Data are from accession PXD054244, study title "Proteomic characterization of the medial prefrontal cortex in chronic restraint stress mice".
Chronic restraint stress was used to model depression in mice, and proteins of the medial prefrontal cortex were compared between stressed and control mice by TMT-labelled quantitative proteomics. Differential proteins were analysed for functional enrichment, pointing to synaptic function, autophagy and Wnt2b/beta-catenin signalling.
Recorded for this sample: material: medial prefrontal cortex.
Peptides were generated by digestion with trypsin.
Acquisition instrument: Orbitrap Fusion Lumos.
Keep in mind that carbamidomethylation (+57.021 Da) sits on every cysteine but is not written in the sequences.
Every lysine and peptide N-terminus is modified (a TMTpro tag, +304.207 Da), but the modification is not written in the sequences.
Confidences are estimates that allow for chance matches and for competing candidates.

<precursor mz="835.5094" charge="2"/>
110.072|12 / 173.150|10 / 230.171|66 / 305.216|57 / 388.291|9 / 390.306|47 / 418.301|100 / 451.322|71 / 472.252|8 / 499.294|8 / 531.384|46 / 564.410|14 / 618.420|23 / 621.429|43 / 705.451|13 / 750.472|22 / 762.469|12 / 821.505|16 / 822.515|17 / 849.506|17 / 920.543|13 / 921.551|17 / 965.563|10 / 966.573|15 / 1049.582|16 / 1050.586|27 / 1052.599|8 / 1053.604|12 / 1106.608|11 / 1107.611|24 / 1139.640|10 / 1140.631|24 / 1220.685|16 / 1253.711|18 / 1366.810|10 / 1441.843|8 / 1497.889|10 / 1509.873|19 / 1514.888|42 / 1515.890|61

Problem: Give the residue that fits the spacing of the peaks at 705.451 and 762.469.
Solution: A residue mass of 57.021, that of glycine (G), matches the observed gap of 57.018.

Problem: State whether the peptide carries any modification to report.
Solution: No modification to report.

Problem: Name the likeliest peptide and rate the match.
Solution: LLSSGSAEGLK
Probability correct: 99%

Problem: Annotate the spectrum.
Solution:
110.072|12 unassigned / 173.150|10 unassigned / 230.171|66 unassigned / 305.216|57 intact tag / 388.291|9 unassigned / 390.306|47 a1 / 418.301|100 b1 / 451.322|71 y1 / 472.252|8 unassigned / 499.294|8 unassigned / 531.384|46 b2 / 564.410|14 y2 / 618.420|23 b3 / 621.429|43 y3 / 705.451|13 b4 / 750.472|22 y4 / 762.469|12 b5 / 821.505|16 y5 / 822.515|17 unassigned / 849.506|17 b6 / 920.543|13 b7 / 921.551|17 unassigned / 965.563|10 y7 / 966.573|15 unassigned / 1049.582|16 b8 / 1050.586|27 unassigned / 1052.599|8 y8 / 1053.604|12 unassigned / 1106.608|11 b9 / 1107.611|24 unassigned / 1139.640|10 y9 / 1140.631|24 unassigned / 1220.685|16 unassigned / 1253.711|18 unassigned / 1366.810|10 unassigned / 1441.843|8 unassigned / 1497.889|10 unassigned / 1509.873|19 unassigned / 1514.888|42 unassigned / 1515.890|61 unassigned

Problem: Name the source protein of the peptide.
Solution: IgLON family member 5 (Iglon5, Q8HW98), residues 256 to 266.

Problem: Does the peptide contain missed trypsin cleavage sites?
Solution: There are none.